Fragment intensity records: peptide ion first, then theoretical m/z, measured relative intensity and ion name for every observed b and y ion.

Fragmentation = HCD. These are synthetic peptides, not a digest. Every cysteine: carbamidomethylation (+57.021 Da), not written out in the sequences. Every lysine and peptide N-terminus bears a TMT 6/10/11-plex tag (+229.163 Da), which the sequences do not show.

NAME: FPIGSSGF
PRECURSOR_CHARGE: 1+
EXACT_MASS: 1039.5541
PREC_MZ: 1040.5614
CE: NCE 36
Peak m/z	Relative (%)	ion
166.086	5	y1
223.108	6	y2
310.140	6	y3
377.239	100	b1
397.172	1	y4
454.193	4	y5
474.291	26	b2
567.277	3	y6
587.375	16	b3
644.397	11	b4
664.330	18	y7
731.429	7	b5
818.461	3	b6
875.482	2	b7

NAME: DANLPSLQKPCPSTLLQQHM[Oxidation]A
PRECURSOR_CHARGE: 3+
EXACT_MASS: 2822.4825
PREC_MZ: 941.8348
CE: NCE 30
Peak m/z	Relative (%)	ion
237.090	5	y2
345.197	10	b1
374.149	30	y3
416.234	3	b2
502.208	4	y4
530.277	13	b3
630.266	6	y5
643.361	25	b4
713.427	100	b9++
743.350	3	y6
827.446	5	b6
841.969	27	b11++
878.458	6	y13++
934.011	10	b13++
940.530	5	b7
984.535	13	b14++
1041.077	28	b15++
1068.589	6	b8
1091.072	7	y17++
1097.619	37	b16++
1141.567	5	y10
1161.648	36	b17++
1225.677	34	b18++
1398.650	8	y12
1425.847	4	b9

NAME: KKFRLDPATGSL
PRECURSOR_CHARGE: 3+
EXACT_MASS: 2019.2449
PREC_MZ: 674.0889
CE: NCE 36
Peak m/z	Relative (%)	ion
132.102	20	y1
219.134	20	y2
276.155	2	y3
377.203	4	y4
545.293	18	y6
738.487	100	b6++
787.013	2	b7++
822.532	11	b8++
873.056	4	b9++
901.566	11	b10++
945.082	4	b11++

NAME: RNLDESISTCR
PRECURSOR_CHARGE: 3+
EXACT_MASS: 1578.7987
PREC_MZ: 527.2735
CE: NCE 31
Peak m/z	Relative (%)	ion
175.119	17	y1
193.639	2	b1++
250.661	6	b2++
262.118	1	y4++
307.203	2	b3++
335.150	2	y2
364.716	100	b4++
429.238	18	b5++
436.197	5	y3
472.754	15	b6++
523.229	38	y4
529.296	11	b7++
572.812	11	b8++
623.335	10	b9++
636.313	12	y5
703.351	6	b10++
723.345	20	y6
728.425	2	b4
852.388	45	y7
857.468	2	b5
944.500	3	b6
967.415	4	y8
1057.584	1	b7
1080.499	3	y9
1194.542	1	y10